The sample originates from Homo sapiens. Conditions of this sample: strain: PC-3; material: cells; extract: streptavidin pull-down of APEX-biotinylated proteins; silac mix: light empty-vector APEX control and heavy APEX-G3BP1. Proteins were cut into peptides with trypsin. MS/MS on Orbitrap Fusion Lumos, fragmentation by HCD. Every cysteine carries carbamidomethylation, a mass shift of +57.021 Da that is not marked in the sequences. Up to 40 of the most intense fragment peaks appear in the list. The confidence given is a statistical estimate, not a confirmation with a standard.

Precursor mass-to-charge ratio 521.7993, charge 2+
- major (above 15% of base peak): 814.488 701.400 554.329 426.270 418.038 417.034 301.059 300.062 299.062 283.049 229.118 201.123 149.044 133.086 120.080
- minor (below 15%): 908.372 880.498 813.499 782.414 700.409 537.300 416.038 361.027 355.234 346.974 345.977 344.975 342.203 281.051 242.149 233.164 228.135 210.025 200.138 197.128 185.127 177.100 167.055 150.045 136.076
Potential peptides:
* DLLFQALGR(+10.01) [0.99]
Modifications: a heavy SILAC label on R9 | Calculated mass: 1041.5846 Da | Precursor mass error: -0.6 ppm | Explained intensity: 54% | Source protein: Phenylalanine--tRNA ligase beta subunit (FARSB, Q9NSD9) | Protein's organism: Homo sapiens | Order taken from the database: D1-L2
Fragment matches:
120.080  imm(F)
185.127  y1
201.123  a2
229.118  b2
242.149  y2
342.203  b3
355.234  y3
426.270  y4
537.300  y5-NH3
554.329  y5
701.400  y6
814.488  y7